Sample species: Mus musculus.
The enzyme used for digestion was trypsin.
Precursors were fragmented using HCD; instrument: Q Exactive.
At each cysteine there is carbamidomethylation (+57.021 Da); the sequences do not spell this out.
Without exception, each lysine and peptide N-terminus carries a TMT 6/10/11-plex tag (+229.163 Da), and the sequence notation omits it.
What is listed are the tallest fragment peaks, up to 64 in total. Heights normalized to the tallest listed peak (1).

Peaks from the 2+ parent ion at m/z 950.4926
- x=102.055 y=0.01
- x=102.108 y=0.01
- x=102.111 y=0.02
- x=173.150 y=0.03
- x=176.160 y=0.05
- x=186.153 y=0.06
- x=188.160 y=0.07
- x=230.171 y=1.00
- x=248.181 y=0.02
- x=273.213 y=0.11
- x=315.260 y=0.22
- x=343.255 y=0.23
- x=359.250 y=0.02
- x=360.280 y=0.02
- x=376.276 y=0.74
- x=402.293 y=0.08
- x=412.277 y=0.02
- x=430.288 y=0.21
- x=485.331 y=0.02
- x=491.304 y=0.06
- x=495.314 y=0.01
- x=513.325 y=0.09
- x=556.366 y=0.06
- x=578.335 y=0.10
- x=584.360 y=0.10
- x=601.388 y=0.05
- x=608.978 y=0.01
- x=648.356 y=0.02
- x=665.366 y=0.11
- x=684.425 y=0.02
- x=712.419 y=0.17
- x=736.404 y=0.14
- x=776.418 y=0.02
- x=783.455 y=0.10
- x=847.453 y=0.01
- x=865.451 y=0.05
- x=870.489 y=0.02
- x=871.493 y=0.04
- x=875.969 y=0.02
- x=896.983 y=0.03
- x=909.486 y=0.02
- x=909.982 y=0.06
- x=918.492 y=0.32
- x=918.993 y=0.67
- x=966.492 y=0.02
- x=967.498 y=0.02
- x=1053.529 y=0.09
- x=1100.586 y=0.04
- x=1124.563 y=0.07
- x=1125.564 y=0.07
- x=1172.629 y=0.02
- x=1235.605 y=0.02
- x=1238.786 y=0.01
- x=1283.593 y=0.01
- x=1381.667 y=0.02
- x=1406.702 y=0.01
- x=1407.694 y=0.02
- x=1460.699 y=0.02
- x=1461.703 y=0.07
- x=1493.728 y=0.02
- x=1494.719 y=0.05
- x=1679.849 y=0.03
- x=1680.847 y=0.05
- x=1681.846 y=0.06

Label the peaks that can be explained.
376.276 (y1 +K); 491.304 (y2 +D); 578.335 (y3 +S); 665.366 (y4 +S); 736.404 (y5 +A); 865.451 (y6 +E); 966.492 (y7 +T); 1053.529 (y8 +S); 1124.563 (y9 +A); 343.255 (b1 +L); 430.288 (b2 +S); 648.356 (b4 +M(ox)A); 776.418 (b5 +Q); 847.453 (b6 +A); 1235.605 (b10); 359.250 (y1-NH3); 1406.702 (y12-CH4SO); 1493.728 (y13-CH4SO); 412.277 (b2-H2O); 513.325 (b3-CH4SO); 584.360 (b4-CH4SO); 712.419 (b5-CH4SO); 783.455 (b6-CH4SO); 870.489 (b7-CH4SO); 1100.586 (b9-CH4SO); 1460.699 (b13-CH4SO); 315.260 (a1); 402.293 (a2); 918.492 (p-CH4SO 2+); 102.055 (E immonium); 230.171 (whole tag); 918.993 (p-CH4SO 2+ isotope); 967.498 (y7 isotope); 1125.564 (y9 isotope); 1407.694 (y12-CH4SO isotope)

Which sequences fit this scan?
- LSM(ox)AQASTEASSDK (0.99)

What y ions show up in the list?
y1, y2, y3, y4, y5, y6, y7, y8 and y9.

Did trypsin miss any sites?
None were missed.

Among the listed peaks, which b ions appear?
b1, b2, b4, b5, b6 and b10.